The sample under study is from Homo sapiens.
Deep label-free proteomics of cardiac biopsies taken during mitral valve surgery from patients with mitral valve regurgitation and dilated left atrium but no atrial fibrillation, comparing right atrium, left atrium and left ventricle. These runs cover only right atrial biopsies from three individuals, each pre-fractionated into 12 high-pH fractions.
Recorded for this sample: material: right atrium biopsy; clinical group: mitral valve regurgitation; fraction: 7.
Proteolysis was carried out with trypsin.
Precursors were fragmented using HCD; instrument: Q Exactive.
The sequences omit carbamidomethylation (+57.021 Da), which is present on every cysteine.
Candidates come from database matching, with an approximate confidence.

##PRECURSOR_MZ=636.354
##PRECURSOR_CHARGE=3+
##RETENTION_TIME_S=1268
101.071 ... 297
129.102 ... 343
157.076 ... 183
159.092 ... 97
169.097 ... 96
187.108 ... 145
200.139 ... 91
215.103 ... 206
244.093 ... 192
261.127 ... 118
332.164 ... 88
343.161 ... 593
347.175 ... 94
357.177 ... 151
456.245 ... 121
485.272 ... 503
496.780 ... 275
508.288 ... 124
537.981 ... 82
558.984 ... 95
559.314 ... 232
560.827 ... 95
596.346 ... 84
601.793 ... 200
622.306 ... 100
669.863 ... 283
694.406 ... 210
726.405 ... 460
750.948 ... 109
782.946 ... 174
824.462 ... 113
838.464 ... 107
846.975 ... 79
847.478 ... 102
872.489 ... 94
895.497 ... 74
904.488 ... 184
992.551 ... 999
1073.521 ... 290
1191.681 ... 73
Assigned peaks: 101.071 imm. Q; 129.102 y1-H2O; 169.097 PA internal; 187.108 a2; 200.139 AK internal; 215.103 b2; 244.093 DQ internal; 261.127 IM(ox) internal; 332.164 IM(ox)A internal; 343.161 b3; 347.175 M(ox)AK internal; 357.177 DQI internal; 456.245 b4; 485.272 y5; 496.780 y11++; 508.288 PAGGPK internal; 560.827 y12++; 596.346 y13++; 669.863 y14++; 694.406 y15-CH4SO++; 726.405 y15++; 750.948 y16-CH4SO++; 782.946 y16++; 824.462 y9; 838.464 y17-NH3++; 846.975 y17++; 847.478 y17++ 13C; 872.489 y18-CH4SO++; 895.497 y10; 904.488 y18++; 992.551 y11; 1191.681 y13
Best match: VDQIIM(ox)AKPAGGPKPPSGK
Confidence in the match: high, 99%
Calculated mass: 1906.0346 Da; Explained intensity: 84%; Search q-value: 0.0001; Source protein: T-complex protein 1 subunit theta (CCT8, P50990); Location: 521-539; Organism: Homo sapiens; Observed mass: 1906.040 Da; Stretches of unproven order: G11-K14, P15-K19